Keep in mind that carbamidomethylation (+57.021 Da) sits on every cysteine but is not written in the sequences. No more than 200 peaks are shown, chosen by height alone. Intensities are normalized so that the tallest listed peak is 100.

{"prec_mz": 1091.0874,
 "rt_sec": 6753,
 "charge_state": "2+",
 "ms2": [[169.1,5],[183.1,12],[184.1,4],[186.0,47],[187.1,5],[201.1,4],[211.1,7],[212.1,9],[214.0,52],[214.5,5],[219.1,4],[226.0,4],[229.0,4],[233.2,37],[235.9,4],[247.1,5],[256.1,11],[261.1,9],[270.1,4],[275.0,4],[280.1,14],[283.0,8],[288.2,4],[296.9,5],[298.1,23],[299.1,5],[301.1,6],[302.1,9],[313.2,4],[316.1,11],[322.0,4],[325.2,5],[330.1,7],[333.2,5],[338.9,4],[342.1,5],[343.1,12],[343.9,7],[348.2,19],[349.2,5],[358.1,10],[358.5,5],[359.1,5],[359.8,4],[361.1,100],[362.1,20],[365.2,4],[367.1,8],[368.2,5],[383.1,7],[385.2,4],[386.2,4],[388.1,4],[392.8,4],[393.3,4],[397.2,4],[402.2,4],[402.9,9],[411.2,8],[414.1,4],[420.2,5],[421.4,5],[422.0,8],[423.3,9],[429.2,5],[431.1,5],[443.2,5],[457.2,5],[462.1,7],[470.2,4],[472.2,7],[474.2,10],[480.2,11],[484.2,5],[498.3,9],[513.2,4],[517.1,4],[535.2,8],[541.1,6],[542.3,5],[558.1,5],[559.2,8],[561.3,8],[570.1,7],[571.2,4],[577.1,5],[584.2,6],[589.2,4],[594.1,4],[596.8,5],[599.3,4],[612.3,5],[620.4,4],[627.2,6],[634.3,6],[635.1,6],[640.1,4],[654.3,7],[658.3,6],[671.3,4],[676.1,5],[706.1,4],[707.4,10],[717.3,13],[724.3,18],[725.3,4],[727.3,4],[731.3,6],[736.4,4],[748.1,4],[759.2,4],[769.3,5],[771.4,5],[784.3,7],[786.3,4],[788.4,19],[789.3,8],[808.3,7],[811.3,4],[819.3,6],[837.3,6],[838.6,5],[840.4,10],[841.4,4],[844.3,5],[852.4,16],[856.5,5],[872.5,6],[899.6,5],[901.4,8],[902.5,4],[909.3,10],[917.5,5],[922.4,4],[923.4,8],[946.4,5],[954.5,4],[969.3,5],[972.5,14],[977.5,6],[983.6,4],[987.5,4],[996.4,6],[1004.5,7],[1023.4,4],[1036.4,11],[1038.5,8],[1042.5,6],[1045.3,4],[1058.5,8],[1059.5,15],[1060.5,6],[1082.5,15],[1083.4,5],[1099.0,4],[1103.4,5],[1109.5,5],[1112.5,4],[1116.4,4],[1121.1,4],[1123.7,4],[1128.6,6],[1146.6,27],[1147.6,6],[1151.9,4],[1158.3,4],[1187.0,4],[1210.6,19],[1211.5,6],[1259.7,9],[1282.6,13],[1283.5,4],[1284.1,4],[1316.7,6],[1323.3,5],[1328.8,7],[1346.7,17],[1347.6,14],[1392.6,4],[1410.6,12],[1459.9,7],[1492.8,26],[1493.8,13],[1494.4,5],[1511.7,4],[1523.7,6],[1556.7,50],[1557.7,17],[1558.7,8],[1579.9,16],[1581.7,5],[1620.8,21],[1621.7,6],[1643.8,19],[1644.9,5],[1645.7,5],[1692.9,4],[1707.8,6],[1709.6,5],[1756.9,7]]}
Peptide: NVFISPLSISSALAM[Oxidation]VLM[Oxidation]GAK (low, 50%) or NVFISPLSLSSALAM[Oxidation]VLM[Oxidation]GAK (low, 50%)
I/L variants: identical fragment masses.
Precursor neutral mass: 2180.160 Da
Peak identities (top candidate):
a2: 186.0
b2: 214.0
a3: 333.2
b3-H2O: 343.1
b3: 361.1
b3 13C: 362.1
b4-NH3: 457.2
b4: 474.2
y5: 535.2
b5: 561.3
y6: 634.3
b6: 658.3
b7: 771.4
b8-H2O: 840.4
y8: 852.4
b9-NH3: 954.5
y10: 1036.4
b10: 1058.5
b11-NH3: 1128.6
y12: 1210.6
y12 13C: 1211.5
y14: 1410.6
y15: 1523.7
y16: 1620.8
y16 13C: 1621.7
y17: 1707.8

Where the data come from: The digestion used trypsin. Fragmentation method: HCD. Fragment masses are of low resolution, good to about 0.5 m/z.